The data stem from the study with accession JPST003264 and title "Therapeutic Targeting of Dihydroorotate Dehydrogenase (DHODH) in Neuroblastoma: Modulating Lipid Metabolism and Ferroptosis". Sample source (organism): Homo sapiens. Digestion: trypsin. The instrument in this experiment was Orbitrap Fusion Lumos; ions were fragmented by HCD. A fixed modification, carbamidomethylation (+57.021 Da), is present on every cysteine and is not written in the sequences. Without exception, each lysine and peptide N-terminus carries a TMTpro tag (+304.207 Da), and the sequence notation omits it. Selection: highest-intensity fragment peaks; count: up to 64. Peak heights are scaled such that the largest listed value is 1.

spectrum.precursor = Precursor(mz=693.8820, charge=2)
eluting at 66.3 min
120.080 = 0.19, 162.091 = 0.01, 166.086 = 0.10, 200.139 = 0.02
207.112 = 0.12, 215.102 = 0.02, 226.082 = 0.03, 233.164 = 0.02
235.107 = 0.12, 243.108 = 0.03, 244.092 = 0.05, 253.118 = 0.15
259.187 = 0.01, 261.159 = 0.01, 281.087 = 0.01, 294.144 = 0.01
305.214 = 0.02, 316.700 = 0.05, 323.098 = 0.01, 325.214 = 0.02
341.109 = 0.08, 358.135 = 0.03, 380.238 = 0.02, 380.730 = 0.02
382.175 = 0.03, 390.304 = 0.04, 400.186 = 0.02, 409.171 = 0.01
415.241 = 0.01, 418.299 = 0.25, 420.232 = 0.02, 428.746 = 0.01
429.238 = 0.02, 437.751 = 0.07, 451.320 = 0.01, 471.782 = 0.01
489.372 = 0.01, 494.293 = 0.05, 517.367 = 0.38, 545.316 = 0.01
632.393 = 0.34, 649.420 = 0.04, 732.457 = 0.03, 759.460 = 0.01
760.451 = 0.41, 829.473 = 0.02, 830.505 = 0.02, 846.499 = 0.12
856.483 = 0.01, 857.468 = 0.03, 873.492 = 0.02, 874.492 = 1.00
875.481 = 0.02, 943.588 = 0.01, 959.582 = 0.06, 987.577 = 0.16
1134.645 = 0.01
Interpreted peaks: [(874.492, "b(5)"), (760.451, "b(4)"), (517.367, "b(2)"), (632.393, "b(3)"), (418.299, "b(1)"), (120.080, "imm. F"), (987.577, "b(6)"), (253.118, "y(2)"), (846.499, "a(5)"), (235.107, "y(2)-H2O"), (166.086, "y(1)"), (959.582, "a(6)"), (244.092, "internal DQ"), (390.304, "a(1)"), (732.457, "a(4)"), (857.468, "b(5)-NH3"), (358.135, "internal DQN"), (243.108, "internal QN"), (382.175, "y(3)-H2O"), (215.102, "internal VD"), (400.186, "y(3)"), (305.214, "cleaved tag"), (233.164, "internal IF-CO"), (489.372, "a(2)"), (1134.645, "b(7)"), (856.483, "b(5)-H2O"), (261.159, "internal IF")]
Best candidate: LVDQNIFSF
Estimated confidence: 0.99
Modifications: only the fixed ones
Theoretical neutral mass: 1385.7516 Da
Precursor mass error: -1.5 ppm
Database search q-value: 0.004
Protein match: Cathepsin D (CTSD, P07339)
Location: 223-231
Protein's organism: Homo sapiens
Precursor neutral mass: 1385.749 Da
Peptide ends: one end was not made by the enzyme